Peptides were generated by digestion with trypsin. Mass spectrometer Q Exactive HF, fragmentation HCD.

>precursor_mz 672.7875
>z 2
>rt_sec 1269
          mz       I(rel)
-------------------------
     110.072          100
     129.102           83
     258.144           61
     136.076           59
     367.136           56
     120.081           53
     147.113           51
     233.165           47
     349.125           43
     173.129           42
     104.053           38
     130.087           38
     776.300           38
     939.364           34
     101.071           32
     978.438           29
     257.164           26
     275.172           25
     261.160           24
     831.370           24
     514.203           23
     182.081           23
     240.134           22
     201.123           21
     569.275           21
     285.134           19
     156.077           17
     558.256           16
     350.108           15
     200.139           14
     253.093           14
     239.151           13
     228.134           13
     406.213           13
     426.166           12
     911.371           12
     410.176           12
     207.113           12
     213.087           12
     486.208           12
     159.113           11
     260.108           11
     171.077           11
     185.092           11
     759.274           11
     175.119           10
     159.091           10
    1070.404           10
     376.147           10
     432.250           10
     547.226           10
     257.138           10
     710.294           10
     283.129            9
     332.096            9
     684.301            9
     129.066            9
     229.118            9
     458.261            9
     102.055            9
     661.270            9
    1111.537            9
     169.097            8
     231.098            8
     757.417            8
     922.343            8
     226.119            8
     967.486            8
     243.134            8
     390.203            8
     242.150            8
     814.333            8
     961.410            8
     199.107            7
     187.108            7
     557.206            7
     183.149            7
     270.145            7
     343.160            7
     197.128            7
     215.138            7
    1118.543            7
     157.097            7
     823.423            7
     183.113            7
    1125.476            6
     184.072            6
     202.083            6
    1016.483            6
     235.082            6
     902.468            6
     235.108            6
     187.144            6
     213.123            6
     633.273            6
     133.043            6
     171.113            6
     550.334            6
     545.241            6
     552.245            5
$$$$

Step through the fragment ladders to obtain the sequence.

Precursor m/z 672.7875 at 2+ works out to 1343.560 Da neutral mass.

y-ion ladder, read starting at the C-terminus, from H2O plus a proton (19.018):
y1 147.113: +128.095 = K
y2 275.172: +128.059 = Q
y3 406.213: +131.041 = M
y4 569.275: +163.062 = Y
y5 684.301: +115.026 = D
y6 831.370: +147.069 = F
y7 978.438: +147.068 = F
MH+ exceeds the last y ion by 366.13, corresponding to a stretch that the mass alone does not identify

b-ion ladder, read starting at the N-terminus, from a single proton (1.007):
b(n) 367.136: +366.129 = a stretch that the mass alone does not identify
b(n) 514.203: +147.067 = F
b(n) 661.270: +147.067 = F
b(n) 776.300: +115.030 = D
b(n) 939.364: +163.064 = Y
b(n) 1070.404: +131.040 = M
From the last b ion up to MH+ less water: 256.15 = a gap that fits K + Q (order open)

Putting the steps together: [366.129]FFDYMQK. This is not a full sequence.

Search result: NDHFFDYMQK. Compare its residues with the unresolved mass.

NDH weighs 366.129, for the gap of 366.129.
Peptide mass: 1343.560 Da (calculated).

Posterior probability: 0.99
Labelled peaks:
Q immonium	101.071
M immonium	104.053
H immonium	110.072
F immonium	120.081
y(1)-H2O	129.102
y(1)-NH3	130.087
Y immonium	136.076
y(1)	147.113
a(2)	202.083
internal DH	253.093
internal HF-CO	257.138
y(2)-NH3	258.144
internal MQ	260.108
y(2)	275.172
internal HF	285.134
b(3)-H2O	349.125
b(3)-NH3	350.108
b(3)	367.136
y(3)	406.213
internal FDY	426.166
a(4)	486.208
b(4)	514.203
y(4)-NH3	552.245
internal FDYM	557.206
y(8) 2+	558.256
y(4)	569.275
a(5)	633.273
b(5)	661.270
y(5)	684.301
b(6)-NH3	759.274
b(6)	776.300
y(6)	831.370
a(7)	911.371
b(7)-NH3	922.343
b(7)	939.364
y(7)-NH3	961.410
y(7)	978.438
b(8)	1070.404